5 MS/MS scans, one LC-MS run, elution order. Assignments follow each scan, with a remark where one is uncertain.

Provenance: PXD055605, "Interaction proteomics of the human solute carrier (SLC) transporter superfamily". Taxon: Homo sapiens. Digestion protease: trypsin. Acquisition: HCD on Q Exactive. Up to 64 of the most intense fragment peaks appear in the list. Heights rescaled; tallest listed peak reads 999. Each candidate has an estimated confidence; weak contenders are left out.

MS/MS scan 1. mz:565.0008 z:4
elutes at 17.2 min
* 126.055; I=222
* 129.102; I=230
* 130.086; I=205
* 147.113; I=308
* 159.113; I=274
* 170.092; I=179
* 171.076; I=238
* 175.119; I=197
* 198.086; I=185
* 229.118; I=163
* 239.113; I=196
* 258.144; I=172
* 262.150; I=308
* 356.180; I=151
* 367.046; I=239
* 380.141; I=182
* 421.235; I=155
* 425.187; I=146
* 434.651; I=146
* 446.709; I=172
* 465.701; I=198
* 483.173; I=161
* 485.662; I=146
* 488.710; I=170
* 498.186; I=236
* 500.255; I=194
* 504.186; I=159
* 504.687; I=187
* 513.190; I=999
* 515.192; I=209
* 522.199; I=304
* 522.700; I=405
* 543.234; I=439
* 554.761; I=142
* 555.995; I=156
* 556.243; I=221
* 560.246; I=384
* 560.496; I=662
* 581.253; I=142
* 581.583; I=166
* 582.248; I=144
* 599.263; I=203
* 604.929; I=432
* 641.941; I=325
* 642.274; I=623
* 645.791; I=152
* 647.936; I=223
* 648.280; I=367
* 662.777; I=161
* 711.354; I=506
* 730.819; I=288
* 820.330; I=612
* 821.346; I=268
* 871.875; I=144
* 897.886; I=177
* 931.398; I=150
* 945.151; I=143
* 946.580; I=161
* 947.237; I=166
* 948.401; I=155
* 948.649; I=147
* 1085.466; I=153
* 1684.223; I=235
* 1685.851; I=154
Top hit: QSVEASGHHTHHQSDNNNEK picked at isotope +1
Assignment confidence: good
Interpreted peaks: y1 = 147.113, y8 = 948.401, y9 = 1085.466, y9 2+ = 543.234, y12 2+ = 730.819, y15 3+ = 581.253, y16 3+ = 604.929, y17 3+ = 647.936, y1-H2O = 129.102, y1-NH3 = 130.086, y2-H2O = 258.144, y8-H2O 2+ = 465.701, y16-H2O 2+ = 897.886, b2-H2O = 198.086, b7-NH3 = 642.274, b12-H2O 2+ = 645.791, precursor-H2O 4+ = 560.246, precursor-NH3 4+ = 560.496, y15 3+ iso1 = 581.583

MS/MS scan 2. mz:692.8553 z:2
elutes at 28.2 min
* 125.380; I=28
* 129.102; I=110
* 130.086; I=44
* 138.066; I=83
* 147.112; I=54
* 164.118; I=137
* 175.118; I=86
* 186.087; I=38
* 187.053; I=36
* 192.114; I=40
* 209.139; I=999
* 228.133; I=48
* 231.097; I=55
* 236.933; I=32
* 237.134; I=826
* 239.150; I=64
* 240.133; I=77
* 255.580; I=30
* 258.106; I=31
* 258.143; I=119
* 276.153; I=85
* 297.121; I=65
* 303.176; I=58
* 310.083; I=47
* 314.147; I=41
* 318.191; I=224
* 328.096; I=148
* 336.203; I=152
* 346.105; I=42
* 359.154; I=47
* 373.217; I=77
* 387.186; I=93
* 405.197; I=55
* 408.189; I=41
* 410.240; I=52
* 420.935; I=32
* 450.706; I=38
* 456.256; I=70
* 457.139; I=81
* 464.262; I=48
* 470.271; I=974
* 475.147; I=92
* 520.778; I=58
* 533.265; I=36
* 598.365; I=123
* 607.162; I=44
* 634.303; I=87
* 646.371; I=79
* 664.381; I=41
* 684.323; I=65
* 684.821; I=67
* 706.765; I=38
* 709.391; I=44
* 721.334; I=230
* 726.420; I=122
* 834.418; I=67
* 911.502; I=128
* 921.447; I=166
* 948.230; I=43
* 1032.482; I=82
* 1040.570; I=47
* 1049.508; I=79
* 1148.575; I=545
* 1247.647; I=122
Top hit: HVVQSISTQQ[Deamidated]EK
Assignment confidence: good
Interpreted peaks: y1 = 147.112, y2 = 276.153, y3 = 405.197, y5 = 634.303, y6 = 721.334, y7 = 834.418, y8 = 921.447, y9 = 1049.508, y10 = 1148.575, y11 = 1247.647, b2 = 237.134, b3 = 336.203, b4 = 464.262, b6 = 664.381, y1-H2O = 129.102, y1-NH3 = 130.086, y2-H2O = 258.143, y3-H2O = 387.186, y9-NH3 = 1032.482, b3-H2O = 318.191, b6-H2O = 646.371, a2 = 209.139, int VQ = 228.133, int QQ[Deamidated] = 258.106, int TQQ[Deamidated] = 359.154

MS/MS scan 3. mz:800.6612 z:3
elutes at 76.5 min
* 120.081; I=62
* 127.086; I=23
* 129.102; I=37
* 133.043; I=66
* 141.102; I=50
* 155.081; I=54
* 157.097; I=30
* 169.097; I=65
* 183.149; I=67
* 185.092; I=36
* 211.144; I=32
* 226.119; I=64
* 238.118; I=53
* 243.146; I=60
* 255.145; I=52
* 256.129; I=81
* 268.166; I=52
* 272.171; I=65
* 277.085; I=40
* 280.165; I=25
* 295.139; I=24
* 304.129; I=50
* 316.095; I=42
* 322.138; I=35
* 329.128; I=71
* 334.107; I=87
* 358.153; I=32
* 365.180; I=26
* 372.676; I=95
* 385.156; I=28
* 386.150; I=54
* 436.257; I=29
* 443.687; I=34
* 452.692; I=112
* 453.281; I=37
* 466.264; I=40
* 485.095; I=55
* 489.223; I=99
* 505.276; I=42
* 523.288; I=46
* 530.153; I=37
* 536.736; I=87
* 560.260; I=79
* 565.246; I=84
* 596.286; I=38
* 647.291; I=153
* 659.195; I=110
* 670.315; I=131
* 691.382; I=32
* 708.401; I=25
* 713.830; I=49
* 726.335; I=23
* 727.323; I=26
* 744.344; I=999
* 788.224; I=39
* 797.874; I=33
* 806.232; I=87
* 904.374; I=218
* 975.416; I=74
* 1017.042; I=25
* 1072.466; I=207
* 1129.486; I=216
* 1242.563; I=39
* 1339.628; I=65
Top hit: SSFC[Trioxidation]GEM[Oxidation]PASPLGPAC[Carbamidomethyl]PSAGC[Carbamidomethyl]PR
Assignment confidence: good
Interpreted peaks: y2 = 272.171, y4 = 489.223, y5 = 560.260, y6 = 647.291, y7 = 744.344, y7 2+ = 372.676, y8 = 904.374, y8 2+ = 452.692, y9 = 975.416, y10 = 1072.466, y10 2+ = 536.736, y11 = 1129.486, y11 2+ = 565.246, y12 = 1242.563, y13 = 1339.628, y13 2+ = 670.315, y14 2+ = 713.830, y16 2+ = 797.874, b3 = 322.138, b5 = 530.153, b6 = 659.195, b7 = 806.232, y2-NH3 = 255.145, y7-H2O = 726.335, y7-NH3 = 727.323, y8-H2O 2+ = 443.687, b3-H2O = 304.129, b7-H2O = 788.224, int GP-CO = 127.086, int PA-CO = 141.102, int GP = 155.081, int SP-CO = 157.097, int PA = 169.097, int PL-CO = 183.149, int SP = 185.092, int PL = 211.144, int GPA = 226.119, int PAS-H2O = 238.118, int PAS = 256.129, int PLG = 268.166, int EM[Oxidation] = 277.085, int GEM[Oxidation]-H2O = 316.095, int PAC[Carbamidomethyl] = 329.128, int GEM[Oxidation] = 334.107, int GPAC[Carbamidomethyl] = 386.150, int PLGPA = 436.257, int PASPL = 466.264, int PASPLG = 523.288, int PLGPAC[Carbamidomethyl] = 596.286, imm(F) = 120.081, imm(C(cam)) = 133.043

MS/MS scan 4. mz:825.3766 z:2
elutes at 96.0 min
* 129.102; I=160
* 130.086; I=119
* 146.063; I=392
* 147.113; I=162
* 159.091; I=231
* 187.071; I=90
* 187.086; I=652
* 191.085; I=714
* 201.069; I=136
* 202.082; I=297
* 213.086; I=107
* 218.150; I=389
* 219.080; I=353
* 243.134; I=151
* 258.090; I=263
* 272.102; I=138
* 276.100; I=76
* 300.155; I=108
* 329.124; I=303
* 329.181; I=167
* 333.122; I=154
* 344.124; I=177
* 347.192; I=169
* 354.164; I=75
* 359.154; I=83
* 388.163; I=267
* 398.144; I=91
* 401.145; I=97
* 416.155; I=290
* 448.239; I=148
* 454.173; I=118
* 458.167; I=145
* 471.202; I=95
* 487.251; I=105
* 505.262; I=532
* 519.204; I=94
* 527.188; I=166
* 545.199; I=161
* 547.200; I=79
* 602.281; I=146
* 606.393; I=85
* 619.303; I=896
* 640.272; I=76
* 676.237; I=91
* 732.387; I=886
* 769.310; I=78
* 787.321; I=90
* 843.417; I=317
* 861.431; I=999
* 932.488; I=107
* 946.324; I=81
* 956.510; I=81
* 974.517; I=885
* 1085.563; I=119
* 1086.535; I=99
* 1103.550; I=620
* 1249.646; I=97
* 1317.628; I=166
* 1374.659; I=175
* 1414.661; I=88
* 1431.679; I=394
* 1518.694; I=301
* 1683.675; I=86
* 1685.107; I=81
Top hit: no confident match

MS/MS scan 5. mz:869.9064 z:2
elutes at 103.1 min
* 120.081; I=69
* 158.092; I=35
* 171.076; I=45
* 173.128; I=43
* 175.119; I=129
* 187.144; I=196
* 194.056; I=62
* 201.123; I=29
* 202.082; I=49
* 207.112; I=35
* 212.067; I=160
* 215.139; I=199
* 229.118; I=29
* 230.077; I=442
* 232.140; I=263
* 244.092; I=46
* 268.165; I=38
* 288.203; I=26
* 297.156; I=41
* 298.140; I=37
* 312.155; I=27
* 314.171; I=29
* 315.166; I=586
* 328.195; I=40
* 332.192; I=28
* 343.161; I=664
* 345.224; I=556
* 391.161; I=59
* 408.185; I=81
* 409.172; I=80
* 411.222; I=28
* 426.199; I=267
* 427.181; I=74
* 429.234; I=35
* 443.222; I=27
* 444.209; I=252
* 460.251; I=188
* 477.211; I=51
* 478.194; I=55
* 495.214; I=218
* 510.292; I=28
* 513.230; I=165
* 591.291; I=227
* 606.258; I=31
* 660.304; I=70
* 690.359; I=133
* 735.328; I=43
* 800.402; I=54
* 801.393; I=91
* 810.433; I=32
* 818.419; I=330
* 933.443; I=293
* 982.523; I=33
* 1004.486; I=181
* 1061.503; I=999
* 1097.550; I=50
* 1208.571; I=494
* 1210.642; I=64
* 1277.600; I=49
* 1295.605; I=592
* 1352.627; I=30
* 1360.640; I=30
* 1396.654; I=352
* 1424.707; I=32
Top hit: [Formyl]-SNLTSFGADQVMDLGR
Assignment confidence: fair
Could also be: S[Formyl]NLTSFGADQVMDLGR, speculative
Same sequence; the site is what is uncertain.
Interpreted peaks under the best match: y1 = 175.119, y2 = 232.140, y3 = 345.224, y4 = 460.251, y5 = 591.291, y6 = 690.359, y7 = 818.419, y8 = 933.443, y9 = 1004.486, y10 = 1061.503, y11 = 1208.571, y12 = 1295.605, y13 = 1396.654, b2 = 230.077, b3 = 343.161, b4 = 444.209, b7 = 735.328, y1-NH3 = 158.092, y3-NH3 = 328.195, y4-NH3 = 443.222, y7-H2O = 800.402, y7-NH3 = 801.393, y12-H2O = 1277.600, b2-H2O = 212.067, b4-H2O = 426.199, b4-NH3 = 427.181, b5-H2O = 513.230, b6-H2O = 660.304, a2 = 202.082, a3 = 315.166, int LT-CO = 187.144, int DL-CO = 201.123, int LT = 215.139, int DL = 229.118, int DQ = 244.092, int FGAD = 391.161, imm(F) = 120.081